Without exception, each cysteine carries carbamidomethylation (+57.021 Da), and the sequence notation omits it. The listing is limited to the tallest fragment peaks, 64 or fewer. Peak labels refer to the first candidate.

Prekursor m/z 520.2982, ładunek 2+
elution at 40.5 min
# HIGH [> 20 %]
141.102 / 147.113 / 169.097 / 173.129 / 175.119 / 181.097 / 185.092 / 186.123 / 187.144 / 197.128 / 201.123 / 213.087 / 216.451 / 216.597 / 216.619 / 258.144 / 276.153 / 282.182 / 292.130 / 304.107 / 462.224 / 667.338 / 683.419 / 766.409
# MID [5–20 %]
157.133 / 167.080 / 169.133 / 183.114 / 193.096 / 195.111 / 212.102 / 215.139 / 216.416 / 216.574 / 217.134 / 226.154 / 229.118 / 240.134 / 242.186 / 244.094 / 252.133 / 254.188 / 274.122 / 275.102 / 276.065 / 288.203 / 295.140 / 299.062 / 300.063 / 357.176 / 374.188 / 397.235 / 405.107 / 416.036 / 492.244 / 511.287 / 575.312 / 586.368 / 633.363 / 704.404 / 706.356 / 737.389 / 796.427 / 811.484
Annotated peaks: y1 = 175.119, y2 = 288.203, y5 = 586.368, y6 = 683.419, y7 = 811.484, b2 = 229.118, b3 = 357.176, a2 = 201.123
Best match: LDQPANLLR (99%)
Formula: C45H78N14O14 | Matched intensity: 18% | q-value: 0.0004 | Protein match: Eukaryotic translation initiation factor 4 gamma 3 (EIF4G3, A0A3Q1M1I5) | Position in protein: 1832-1840 | Species: Bos taurus | Observed mass: 1038.582 Da | Residues whose order the peaks leave open: L1-D2, A5-L7

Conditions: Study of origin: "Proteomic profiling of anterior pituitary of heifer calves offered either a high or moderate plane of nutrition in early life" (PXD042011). Species: Bos taurus. Recorded for this sample: material: anterior pituitary; time: 21 weeks of age. Protease for the digest: trypsin. Instrument used: Q Exactive HF. Fragmentation used: HCD.